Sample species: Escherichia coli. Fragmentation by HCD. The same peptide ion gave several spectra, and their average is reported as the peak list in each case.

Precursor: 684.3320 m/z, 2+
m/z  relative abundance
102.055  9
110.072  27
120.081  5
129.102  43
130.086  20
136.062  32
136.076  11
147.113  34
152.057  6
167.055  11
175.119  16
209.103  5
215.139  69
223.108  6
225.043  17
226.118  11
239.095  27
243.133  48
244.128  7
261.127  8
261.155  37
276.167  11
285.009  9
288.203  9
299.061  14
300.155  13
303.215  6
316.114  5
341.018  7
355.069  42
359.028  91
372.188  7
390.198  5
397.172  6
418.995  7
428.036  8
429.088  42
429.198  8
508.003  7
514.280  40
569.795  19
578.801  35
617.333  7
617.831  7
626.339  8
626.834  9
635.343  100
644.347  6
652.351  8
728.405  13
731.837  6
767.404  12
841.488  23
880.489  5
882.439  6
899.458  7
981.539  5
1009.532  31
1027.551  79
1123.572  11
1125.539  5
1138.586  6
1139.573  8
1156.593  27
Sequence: IEGEIS[Phospho]RIENK (99%)
Molecular formula: C54H95N16O23P | Calculated mass: 1366.6494 Da | Explained intensity: 56% | Protein's organism: Escherichia coli | Order taken from the database: I1-E2, I5-I8
Fragment ions:
147.113	y1
261.155	y2
390.198	y3
1125.539	y9
243.133	b2
300.155	b3
429.198	b4
129.102	y1-18
130.086	y1-17
244.128	y2-17
372.188	y3-18
728.405	y6-98
841.488	y7-98
1027.551	y9-98
514.280	y9-98^2
1156.593	y10-98
578.801	y10-98^2
767.404	b7-98
880.489	b8-98
1009.532	b9-98
1123.572	b10-98
215.139	a2
635.343	p-98^2
316.114	internal EGE
102.055	Imm-E